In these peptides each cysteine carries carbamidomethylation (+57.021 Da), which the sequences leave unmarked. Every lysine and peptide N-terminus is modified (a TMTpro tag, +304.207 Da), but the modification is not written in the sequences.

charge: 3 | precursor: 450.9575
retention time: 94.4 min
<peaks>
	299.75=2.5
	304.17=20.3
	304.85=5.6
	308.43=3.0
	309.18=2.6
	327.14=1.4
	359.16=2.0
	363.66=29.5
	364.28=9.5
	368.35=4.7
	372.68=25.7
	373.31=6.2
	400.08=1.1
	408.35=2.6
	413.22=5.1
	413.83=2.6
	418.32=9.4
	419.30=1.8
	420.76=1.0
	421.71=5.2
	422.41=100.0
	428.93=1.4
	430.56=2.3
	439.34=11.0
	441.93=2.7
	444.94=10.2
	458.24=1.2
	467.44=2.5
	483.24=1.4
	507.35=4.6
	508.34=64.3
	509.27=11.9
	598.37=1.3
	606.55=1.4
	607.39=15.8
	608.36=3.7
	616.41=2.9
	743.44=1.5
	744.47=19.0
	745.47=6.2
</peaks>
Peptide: IPTQVGK
Certainty: high
Chemical formula: C49[13C]14H109N11[15N]4O16 | Theoretical neutral mass: 1349.8528 Da | Mass error: -1.6 ppm | Cleavages seen: 4 of 6 | Neutral mass: 1349.851 Da | Residues the ladder does not order: P2-T3, G6-K7
Explained peaks: 304.17: y3++ | 363.66: b4-H2O++ | 368.35: y4++ | 372.68: b4++ | 413.22: b5-H2O++ | 418.32: b1 | 419.30: b1 M+1 | 422.41: b5++ | 444.94: p-H2O+++ | 467.44: y6++ | 508.34: y2 | 509.27: y2 M+1 | 607.39: y3 | 608.36: y3 M+1 | 616.41: b3 | 744.47: b4 | 745.47: b4 M+1

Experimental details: Sample: Homo sapiens. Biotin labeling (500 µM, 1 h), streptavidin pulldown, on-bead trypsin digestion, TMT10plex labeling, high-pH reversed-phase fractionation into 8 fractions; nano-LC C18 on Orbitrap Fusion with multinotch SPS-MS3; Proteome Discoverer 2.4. Sample details: strain: HEK293A; material: cells; extract: streptavidin pulldown of biotinylated proteins; multiplexed conditions: Galphaq(Q209L)-TurboID, Galphaq(wild type)-TurboID, TurboID-CaaX control. Digested with trypsin. Instrument: Orbitrap Fusion (fragmentation by CID). Fragment masses are of low resolution, good to about 0.5 m/z.